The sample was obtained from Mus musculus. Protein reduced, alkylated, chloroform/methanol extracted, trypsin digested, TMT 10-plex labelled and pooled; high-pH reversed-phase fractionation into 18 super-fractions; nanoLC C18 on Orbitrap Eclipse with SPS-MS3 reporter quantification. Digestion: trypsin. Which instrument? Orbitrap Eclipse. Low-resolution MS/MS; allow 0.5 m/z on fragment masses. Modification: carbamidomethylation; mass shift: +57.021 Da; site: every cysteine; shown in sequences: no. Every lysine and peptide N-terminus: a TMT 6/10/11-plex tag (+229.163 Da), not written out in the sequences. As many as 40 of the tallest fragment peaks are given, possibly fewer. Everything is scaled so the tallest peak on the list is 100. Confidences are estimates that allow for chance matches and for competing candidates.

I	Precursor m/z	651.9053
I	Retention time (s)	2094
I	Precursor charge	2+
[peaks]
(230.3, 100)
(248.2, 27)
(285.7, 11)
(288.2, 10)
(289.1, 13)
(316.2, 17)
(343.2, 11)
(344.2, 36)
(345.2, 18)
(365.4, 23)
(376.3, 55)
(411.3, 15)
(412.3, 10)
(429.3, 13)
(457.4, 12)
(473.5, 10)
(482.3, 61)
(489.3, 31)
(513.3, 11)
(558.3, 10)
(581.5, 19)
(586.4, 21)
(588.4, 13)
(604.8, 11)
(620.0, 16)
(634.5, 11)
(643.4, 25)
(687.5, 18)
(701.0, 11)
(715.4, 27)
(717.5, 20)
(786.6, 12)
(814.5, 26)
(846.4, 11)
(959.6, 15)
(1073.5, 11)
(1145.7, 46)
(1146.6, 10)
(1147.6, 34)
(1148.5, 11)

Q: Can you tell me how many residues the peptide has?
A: The peptide is 7 residues long.

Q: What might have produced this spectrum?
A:
* NLEEVIK | 99%

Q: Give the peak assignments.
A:
316.2 a1
344.2 b1
376.3 y1
429.3 a2
457.4 b2
489.3 y2
558.3 a3
586.4 b3
588.4 y3
715.4 b4
717.5 y4
814.5 b5
846.4 y5
959.6 y6

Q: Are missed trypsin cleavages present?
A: No, none.

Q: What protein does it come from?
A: Retinaldehyde dehydrogenase 3 (Aldh1a3, Q9JHW9), residues 424 to 430.